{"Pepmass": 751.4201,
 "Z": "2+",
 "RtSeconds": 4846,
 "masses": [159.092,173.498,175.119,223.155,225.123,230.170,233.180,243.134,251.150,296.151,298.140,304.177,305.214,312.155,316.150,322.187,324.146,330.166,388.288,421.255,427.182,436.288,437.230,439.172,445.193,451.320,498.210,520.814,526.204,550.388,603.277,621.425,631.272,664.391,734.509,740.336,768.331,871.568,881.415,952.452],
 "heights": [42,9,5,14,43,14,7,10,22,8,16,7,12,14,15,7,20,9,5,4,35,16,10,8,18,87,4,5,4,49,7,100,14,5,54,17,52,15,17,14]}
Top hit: (+42.01)-SLSDWHLAVK(+304.21)
Match probability: 99%
Close rivals: none
PTMs: acetylation on the N-terminus and a TMTpro tag on K10
Chemical formula: C63[13C]7H109N15[15N]2O19
Precursor mass error: -0.3 ppm
Matched intensity: 93%
Bonds covered: 8 of 9
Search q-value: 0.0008
Organism: Rattus norvegicus
Measured neutral mass: 1500.826 Da
Fragment matches:
  159.092 W immonium
  223.155 internal-HL-CO
  225.123 b2-H2O
  243.134 b2
  251.150 internal-HL
  296.151 internal-WH-CO
  298.140 internal-LSD-H2O
  305.214 intact tag
  312.155 b3-H2O
  316.150 internal-LSD
  322.187 internal-HLA
  324.146 internal-WH
  330.166 b3
  421.255 internal-HLAV
  427.182 b4-H2O
  436.288 y5^2
  437.230 internal-WHL
  439.172 internal-DWH
  445.193 b4
  451.320 y1
  520.814 y6-NH3^2
  526.204 internal-SDWH
  550.388 y2
  603.277 a5
  621.425 y3
  631.272 b5
  734.509 y4
  740.336 a6
  768.331 b6
  871.568 y5
  881.415 b7
  952.452 b8

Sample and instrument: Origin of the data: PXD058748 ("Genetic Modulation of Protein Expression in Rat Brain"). The sample is from Rattus norvegicus. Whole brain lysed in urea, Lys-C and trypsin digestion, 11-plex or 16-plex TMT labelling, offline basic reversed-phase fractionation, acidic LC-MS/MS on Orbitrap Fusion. Sample conditions: material: whole brain. The peptides result from digestion with trypsin. The spectra come from Orbitrap Fusion, and fragmentation was by HCD.